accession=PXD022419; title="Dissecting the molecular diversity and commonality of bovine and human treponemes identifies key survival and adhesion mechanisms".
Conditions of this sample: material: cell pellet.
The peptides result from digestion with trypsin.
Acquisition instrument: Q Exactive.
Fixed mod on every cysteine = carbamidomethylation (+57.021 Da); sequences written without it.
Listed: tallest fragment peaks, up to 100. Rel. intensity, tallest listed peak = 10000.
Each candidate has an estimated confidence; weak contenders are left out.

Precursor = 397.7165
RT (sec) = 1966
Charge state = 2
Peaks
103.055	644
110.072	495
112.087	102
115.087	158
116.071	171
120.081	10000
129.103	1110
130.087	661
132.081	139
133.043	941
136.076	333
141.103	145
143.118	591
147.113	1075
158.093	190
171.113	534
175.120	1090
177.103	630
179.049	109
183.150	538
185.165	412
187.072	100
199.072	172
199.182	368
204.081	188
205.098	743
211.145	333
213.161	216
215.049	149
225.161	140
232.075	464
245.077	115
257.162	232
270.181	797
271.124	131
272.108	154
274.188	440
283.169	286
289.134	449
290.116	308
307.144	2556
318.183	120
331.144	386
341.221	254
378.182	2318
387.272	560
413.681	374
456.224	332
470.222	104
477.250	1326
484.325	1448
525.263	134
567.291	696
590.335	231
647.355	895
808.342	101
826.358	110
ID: FGIVACK (0.99)
PTMs: only the fixed ones
Formula: C36H59N9O9S
Intensity explained: 72%
Bond coverage: 6 of 6
Protein match: Alpha-D-phosphohexomutase alpha/beta/alpha domain-containing protein (HMPREF9195_00290, A0AA87TH41)
Protein positions: 530-536
Stretches of unproven order: none
Peak labels:
147.113  y1
307.144  y2
378.182  y3
477.250  y4
590.335  y5
647.355  y6
205.098  b2
318.183  b3
129.103  y1-H2O
130.087  y1-NH3
289.134  y2-H2O
290.116  y2-NH3
177.103  a2
143.118  GI-CO internal
171.113  GI internal
185.165  IV-CO internal
204.081  AC-CO internal
213.161  IV internal
232.075  AC internal
270.181  GIV internal
331.144  VAC internal
341.221  GIVA internal
120.081  imm. F
133.043  imm. C(cam)